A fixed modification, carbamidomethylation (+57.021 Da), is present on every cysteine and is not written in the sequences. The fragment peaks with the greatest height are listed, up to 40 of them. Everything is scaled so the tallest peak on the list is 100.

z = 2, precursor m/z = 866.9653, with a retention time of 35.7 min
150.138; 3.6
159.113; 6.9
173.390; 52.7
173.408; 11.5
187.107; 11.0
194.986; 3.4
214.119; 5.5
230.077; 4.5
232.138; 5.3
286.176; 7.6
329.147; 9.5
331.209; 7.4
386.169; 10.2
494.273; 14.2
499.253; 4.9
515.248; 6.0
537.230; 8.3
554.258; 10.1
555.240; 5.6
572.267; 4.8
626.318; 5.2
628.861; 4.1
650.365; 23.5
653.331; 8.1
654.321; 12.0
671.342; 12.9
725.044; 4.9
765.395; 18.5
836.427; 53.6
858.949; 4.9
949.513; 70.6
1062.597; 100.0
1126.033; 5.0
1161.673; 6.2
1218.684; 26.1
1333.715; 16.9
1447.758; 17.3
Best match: SVVNDGVIIADGVYVGR
Estimated probability: 0.99
Runners-up: none close
Modified residues: none | Molecular formula: C76H125N21O25 | Theoretical neutral mass: 1731.9155 Da | Mass error: +0.3 ppm | Bonds covered: 13 of 16 | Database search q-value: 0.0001 | Protein: D-glycero-alpha-D-manno-heptose 1-phosphate guanylyltransferase (hddC2, A0A0D8FXH3) | Location: 331-347
Peak labels:
1062.60	y10
949.51	y9
836.43	y8
1218.68	y12
650.37	y6
765.40	y7
1447.76	y14
1333.72	y13
494.27	y4
671.34	b7
654.32	b7-NH3
187.11	b2
386.17	internal VNDG
554.26	b6-H2O
329.15	internal VND
653.33	b7-H2O
286.18	b3
331.21	y3
159.11	a2
1161.67	y11
515.25	b5
555.24	b6-NH3
214.12	internal VN
232.14	y2
572.27	b6
230.08	internal ND

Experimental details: Taxon: Ferrimicrobium acidiphilum DSM 19497. Experimental condition: run type: fraction series; strain: DSM 19497; material: cells; fraction: basic reverse phase fraction 08. Digestion of the proteins employed trypsin. Recorded with HCD fragmentation (instrument: Orbitrap Fusion).